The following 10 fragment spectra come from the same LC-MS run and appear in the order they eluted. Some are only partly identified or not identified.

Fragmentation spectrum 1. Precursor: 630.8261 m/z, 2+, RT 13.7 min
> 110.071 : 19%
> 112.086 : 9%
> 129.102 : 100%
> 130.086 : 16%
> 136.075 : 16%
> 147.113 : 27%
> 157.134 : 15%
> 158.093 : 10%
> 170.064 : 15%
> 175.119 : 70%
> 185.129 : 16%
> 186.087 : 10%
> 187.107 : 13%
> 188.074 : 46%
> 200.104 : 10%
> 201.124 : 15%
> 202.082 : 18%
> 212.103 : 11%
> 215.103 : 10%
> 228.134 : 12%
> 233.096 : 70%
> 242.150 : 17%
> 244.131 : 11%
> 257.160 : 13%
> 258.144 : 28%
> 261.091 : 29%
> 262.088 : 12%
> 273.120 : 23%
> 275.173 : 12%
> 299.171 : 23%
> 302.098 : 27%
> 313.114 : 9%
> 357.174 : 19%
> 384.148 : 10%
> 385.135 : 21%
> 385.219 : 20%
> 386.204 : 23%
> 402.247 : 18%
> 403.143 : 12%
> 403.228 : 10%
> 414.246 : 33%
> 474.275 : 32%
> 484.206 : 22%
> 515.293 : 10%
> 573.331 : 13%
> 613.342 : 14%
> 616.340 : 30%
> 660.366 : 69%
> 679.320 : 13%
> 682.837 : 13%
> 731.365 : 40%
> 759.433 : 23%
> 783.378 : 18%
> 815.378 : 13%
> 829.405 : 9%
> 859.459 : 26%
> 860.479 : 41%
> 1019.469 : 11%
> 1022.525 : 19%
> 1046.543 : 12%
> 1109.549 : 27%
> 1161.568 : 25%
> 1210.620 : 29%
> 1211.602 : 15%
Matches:
1) VN[+0.9840]GETVSVAQQK | 0.99
Peak assignments:
y1 147.113
y2 275.173
y3 403.228
y5 573.331
y6 660.366
y7 759.433
y8 860.479
y10 1046.543
y11 1161.568
b2 215.103
y1-18 129.102
y1-17 130.086
y2-18 257.160
y2-17 258.144
y3-18 385.219
y3-17 386.204
b5-18 484.206
a2 187.107
a3 244.131
int. VAQ 299.171
int. N[+0.9840]GE 302.098
int. N[+0.9840]GET 403.143

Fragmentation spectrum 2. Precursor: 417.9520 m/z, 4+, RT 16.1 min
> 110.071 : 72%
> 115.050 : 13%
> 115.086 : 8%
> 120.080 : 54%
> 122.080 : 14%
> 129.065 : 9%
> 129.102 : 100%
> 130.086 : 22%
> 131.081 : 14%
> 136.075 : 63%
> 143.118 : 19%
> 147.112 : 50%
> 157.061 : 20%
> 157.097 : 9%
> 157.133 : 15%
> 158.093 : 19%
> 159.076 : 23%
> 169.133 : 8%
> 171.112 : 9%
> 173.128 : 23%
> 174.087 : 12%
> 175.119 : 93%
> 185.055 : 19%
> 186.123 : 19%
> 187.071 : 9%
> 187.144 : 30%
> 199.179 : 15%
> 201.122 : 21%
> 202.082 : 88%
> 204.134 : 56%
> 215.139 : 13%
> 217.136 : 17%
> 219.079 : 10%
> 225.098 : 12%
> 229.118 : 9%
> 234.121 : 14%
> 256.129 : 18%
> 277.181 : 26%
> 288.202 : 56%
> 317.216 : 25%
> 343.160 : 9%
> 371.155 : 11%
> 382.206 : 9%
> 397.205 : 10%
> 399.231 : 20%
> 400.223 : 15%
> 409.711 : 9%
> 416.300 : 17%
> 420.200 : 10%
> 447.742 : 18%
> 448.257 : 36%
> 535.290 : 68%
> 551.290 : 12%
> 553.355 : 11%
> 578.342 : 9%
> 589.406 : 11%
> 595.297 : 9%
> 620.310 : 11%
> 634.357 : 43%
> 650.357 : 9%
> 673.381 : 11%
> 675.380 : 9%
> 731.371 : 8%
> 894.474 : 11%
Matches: no peptide assigned

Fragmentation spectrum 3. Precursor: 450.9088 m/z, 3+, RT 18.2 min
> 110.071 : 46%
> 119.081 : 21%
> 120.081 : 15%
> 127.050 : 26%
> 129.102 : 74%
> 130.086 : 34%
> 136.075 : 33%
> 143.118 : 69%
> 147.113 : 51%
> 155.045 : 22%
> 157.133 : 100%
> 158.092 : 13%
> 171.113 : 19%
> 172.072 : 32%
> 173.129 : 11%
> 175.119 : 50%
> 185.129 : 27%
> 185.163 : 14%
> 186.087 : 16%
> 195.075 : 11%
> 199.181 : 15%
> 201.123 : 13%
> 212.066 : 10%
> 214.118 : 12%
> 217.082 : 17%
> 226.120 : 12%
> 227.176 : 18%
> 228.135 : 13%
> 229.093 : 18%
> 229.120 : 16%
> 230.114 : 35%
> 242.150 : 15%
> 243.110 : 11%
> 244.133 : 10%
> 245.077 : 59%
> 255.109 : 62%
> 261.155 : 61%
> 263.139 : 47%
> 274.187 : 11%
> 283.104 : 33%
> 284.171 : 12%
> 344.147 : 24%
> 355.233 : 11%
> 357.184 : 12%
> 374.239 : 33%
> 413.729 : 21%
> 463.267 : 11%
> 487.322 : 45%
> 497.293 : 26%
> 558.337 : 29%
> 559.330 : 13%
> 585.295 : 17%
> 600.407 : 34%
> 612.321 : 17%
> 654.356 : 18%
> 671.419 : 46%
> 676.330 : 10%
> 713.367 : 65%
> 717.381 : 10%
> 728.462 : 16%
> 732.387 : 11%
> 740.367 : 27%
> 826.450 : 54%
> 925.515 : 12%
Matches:
1) GIVNAGVGN[+0.9840]GNIHK | 0.55
2) GIVNAGVGNGN[+0.9840]IHK | 0.10
Peak assignments (first sequence):
y1 147.113
y2 284.171
y7 740.367
b2 171.113
y1-18 129.102
y1-17 130.086
a2 143.118
Imm-H 110.071

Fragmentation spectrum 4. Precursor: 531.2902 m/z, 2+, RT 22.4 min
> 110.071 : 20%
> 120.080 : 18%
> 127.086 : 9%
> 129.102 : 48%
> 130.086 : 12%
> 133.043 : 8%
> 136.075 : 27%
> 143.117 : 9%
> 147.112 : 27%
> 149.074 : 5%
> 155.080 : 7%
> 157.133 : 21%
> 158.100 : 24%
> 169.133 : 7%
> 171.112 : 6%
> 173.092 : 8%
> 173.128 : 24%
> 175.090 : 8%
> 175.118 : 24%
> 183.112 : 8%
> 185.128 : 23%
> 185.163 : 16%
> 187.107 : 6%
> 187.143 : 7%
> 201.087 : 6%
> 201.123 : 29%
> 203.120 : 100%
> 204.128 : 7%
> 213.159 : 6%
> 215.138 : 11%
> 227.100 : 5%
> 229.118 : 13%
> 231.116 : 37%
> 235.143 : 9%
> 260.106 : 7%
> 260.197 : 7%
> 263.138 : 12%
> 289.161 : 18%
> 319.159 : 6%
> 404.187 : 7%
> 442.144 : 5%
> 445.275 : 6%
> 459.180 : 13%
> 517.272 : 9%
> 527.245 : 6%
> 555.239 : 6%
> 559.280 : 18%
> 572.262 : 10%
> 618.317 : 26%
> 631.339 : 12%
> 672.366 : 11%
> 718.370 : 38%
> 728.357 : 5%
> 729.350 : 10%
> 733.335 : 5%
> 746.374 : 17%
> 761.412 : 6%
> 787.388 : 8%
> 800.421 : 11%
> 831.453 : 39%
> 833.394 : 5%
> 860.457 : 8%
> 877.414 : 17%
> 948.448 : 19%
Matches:
1) MVISGENAIK | 0.99
Peak assignments:
y1 147.112
y2 260.197
y4 445.275
y6 631.339
y7 718.370
y8 831.453
b2 231.116
y1-18 129.102
y1-17 130.086
a2 203.120

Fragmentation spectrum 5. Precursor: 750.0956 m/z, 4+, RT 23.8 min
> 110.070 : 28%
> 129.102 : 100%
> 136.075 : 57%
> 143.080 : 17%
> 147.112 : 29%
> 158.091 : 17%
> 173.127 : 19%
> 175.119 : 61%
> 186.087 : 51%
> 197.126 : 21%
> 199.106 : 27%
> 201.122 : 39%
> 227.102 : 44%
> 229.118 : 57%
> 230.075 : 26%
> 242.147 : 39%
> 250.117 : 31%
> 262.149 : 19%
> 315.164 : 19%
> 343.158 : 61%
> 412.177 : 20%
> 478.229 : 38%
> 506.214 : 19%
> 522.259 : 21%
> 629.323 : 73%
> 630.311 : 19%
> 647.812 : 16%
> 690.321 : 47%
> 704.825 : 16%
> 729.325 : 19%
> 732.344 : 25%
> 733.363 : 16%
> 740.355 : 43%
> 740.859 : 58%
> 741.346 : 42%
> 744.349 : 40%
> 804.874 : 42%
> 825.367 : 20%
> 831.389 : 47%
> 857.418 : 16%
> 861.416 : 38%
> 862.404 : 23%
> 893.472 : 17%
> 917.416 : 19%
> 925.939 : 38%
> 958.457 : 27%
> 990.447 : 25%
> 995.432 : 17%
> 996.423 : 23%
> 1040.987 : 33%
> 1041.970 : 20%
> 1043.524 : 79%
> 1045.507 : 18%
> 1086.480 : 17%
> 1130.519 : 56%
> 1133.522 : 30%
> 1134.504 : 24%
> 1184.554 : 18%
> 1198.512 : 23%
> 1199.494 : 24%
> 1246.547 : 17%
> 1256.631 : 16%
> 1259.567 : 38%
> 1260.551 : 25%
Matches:
1) IDNYPEGQTEELEANNHPQKPEMGTR | 0.99
Peak assignments:
y1 175.119
y6 690.321
y9 1043.524
y9^2 522.259
y11^2 647.812
y12^2 704.825
y13^2 740.355
y14^2 804.874
y15^2 861.416
y16^2 925.939
y17^2 990.447
y18^2 1040.987
y20^2 1133.522
y22^2 1246.547
y22^3 831.389
b2 229.118
b3 343.158
b4 506.214
y1-17 158.091
y16-17^2 917.416
a2 201.122
a3 315.164
a4 478.229
int. PEGQ 412.177
Imm-H 110.070
Imm-Y 136.075
y13^2 13C 740.859

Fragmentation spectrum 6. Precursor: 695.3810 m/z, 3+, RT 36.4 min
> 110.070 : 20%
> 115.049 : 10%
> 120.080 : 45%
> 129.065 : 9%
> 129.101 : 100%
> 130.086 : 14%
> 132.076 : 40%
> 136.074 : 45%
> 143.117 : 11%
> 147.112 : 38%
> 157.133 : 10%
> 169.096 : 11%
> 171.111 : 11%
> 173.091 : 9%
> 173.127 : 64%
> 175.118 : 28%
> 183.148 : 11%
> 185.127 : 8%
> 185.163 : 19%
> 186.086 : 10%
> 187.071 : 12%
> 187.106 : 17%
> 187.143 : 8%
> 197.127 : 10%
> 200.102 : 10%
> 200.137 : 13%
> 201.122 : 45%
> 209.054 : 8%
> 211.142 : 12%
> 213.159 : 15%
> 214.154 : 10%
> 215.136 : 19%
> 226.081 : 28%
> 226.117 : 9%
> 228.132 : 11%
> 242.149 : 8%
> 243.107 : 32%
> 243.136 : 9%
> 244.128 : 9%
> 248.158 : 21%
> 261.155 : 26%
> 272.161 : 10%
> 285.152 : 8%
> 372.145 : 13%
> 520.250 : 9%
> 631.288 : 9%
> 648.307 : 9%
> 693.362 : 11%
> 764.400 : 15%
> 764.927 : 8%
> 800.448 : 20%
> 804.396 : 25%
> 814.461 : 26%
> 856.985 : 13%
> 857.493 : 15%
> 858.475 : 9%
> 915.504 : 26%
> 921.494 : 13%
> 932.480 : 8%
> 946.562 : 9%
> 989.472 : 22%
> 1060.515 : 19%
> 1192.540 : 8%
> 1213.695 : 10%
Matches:
1) NQELADSLGLKTPEGALVTK | 0.90
Peak assignments:
y1 147.112
y2 248.158
y8 814.461
y9 915.504
y12 1213.695
y15^2 764.927
y16^2 800.448
y17^2 856.985
b2 243.107
b3 372.145
y1-18 129.101
y1-17 130.086
b2-17 226.081
b16-17^2 804.396
int. GAL 242.149
y17^2 13C 857.493

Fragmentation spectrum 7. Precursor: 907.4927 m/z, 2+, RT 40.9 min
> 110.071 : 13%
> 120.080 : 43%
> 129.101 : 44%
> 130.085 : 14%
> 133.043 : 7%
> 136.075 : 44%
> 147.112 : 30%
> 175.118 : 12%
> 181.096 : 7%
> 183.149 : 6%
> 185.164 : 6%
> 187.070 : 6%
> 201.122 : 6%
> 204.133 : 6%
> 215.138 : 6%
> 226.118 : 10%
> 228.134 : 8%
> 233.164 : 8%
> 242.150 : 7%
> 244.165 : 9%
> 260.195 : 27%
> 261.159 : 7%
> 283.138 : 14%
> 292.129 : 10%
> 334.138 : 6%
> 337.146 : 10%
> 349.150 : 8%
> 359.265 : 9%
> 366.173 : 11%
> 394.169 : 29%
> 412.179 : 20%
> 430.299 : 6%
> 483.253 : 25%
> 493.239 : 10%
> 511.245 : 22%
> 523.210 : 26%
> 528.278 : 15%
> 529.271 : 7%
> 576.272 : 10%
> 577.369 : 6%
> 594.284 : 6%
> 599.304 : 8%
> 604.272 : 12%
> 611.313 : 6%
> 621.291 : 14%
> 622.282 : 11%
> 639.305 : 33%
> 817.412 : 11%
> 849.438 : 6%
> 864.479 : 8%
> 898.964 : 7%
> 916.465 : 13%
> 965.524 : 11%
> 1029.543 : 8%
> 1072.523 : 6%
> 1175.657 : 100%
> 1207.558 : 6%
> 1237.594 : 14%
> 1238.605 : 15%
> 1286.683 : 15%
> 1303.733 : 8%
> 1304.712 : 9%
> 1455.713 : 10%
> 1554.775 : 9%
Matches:
1) KN[-17.0265]GEVQPLTTGEFAVLK | 0.70
Peak assignments:
y1 147.112
y2 260.195
y3 359.265
y4 430.299
y5 577.369
y8 864.479
y9 965.524
y11 1175.657
y12 1303.733
b2 226.118
b3 283.138
b4 412.179
b5 511.245
b6 639.305
b8 849.438
b12 1237.594
b14 1455.713
b15 1554.775
y1-18 129.101
y1-17 130.085
y12-17 1286.683
b4-18 394.169
b5-18 493.239
b6-18 621.291
b6-17 622.282
a5 483.253
a6 611.313
p-17^2 898.964
int. GE 187.070
int. LT 215.138
int. VQ 228.134
int. GEF 334.138
int. PLTTGE 599.304
Imm-F 120.080
b12 13C 1238.605

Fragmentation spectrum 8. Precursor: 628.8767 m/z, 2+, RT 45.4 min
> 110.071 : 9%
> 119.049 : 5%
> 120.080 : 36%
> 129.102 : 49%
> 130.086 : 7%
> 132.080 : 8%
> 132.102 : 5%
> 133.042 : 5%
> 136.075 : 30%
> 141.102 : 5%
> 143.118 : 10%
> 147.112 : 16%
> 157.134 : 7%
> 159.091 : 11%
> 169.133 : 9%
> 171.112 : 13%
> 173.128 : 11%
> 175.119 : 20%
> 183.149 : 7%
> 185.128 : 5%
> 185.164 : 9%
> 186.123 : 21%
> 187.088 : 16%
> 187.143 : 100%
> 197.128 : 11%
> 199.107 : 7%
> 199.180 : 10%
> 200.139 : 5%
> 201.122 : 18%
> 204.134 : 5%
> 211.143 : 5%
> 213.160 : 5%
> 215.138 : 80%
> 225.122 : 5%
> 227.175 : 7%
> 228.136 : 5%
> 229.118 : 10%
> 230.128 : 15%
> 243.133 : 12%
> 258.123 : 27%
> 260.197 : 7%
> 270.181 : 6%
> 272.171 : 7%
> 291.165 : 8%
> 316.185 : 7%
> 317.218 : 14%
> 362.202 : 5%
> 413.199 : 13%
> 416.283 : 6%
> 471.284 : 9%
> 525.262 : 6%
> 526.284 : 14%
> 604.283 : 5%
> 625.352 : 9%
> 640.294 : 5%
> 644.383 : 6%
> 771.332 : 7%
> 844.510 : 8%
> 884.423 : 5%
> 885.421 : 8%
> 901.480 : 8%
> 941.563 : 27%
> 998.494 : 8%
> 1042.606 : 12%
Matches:
1) TLTPSLDLVGKI | 0.99
Peak assignments:
y1 132.102
y2 260.197
y3 317.218
y4 416.283
y8 844.510
y9 941.563
y9^2 471.284
y10 1042.606
b2 215.138
b3 316.185
b2-18 197.128
a2 187.143
int. LVG 270.181
int. PSLD 413.199
int. PSLDL 526.284
int. PSLDLV 625.352

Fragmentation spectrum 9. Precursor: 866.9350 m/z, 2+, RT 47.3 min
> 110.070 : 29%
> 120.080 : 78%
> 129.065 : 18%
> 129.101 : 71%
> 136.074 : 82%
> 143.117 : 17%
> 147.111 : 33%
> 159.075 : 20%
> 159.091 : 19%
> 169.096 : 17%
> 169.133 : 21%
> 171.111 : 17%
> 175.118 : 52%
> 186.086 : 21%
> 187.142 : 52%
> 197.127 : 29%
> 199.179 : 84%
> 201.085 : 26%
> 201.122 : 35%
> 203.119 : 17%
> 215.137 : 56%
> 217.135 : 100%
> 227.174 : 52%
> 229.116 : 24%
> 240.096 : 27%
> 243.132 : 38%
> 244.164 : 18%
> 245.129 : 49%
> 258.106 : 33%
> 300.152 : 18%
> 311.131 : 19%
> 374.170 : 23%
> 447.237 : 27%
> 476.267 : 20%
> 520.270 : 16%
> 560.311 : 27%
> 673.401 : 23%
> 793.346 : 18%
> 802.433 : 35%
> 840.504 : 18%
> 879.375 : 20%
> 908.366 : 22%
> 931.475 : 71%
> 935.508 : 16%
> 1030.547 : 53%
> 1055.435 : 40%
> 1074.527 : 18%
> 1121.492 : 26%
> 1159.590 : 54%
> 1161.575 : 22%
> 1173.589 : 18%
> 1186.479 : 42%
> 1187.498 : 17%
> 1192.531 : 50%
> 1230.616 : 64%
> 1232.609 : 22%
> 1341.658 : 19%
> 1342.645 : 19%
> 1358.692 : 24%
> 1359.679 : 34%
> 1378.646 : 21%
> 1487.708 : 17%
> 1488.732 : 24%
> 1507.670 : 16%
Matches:
1) MLEQAEVEELLNTGR at M+1 | 0.99
Peak assignments:
y1 175.118
y4 447.237
y5 560.311
y6 673.401
y7 802.433
y8 931.475
y9 1030.547
y10 1159.590
y11 1230.616
y12 1358.692
y13 1487.708
b2 245.129
b3 374.170
y12-17 1341.658
a2 217.135
int. AEV 300.152

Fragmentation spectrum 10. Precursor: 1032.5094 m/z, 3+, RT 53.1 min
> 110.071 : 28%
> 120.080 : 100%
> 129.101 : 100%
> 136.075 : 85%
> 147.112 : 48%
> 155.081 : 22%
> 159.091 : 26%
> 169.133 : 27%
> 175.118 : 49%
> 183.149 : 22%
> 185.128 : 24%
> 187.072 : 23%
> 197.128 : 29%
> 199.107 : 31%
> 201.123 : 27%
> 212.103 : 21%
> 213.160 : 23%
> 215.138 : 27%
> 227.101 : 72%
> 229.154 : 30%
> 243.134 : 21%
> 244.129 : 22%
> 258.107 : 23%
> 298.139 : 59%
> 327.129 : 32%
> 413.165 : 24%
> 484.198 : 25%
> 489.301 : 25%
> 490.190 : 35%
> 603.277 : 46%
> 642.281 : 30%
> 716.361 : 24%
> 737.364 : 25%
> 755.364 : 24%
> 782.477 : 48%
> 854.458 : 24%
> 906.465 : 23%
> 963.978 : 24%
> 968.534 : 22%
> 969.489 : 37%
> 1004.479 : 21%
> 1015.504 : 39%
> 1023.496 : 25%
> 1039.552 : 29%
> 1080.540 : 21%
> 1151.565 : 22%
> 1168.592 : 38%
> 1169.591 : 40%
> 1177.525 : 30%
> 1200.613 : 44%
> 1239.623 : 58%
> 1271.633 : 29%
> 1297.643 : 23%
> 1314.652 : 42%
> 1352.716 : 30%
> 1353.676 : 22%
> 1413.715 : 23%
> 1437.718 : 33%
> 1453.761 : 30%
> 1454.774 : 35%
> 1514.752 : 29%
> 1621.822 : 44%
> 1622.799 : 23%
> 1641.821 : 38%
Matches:
1) ADPEAGTLSVIDN[+0.9840]GIGMTLAEANDHLGTIAK | 0.90
Peak assignments:
y1 147.112
y5 489.301
y8 854.458
y10 1039.552
y11 1168.592
y12 1239.623
y13 1352.716
y14 1453.761
y16 1641.821
y18^2 906.465
y19^2 963.978
b2 187.072
b4 413.165
b5 484.198
b7 642.281
b8 755.364
y1-18 129.101
y2-17 201.123
y26-18^2 1297.643
b12-18 1151.565
int. EAG 258.107
int. PEA 298.139
Imm-H 110.071
y11 13C 1169.591
y14 13C 1454.774

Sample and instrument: The sample: organism: human gut metagenome; material: feces (ex vivo cultured gut microbiota). The enzyme used for digestion was trypsin. For these measurements the instrument was Orbitrap Exploris 480 and fragmentation was done by HCD.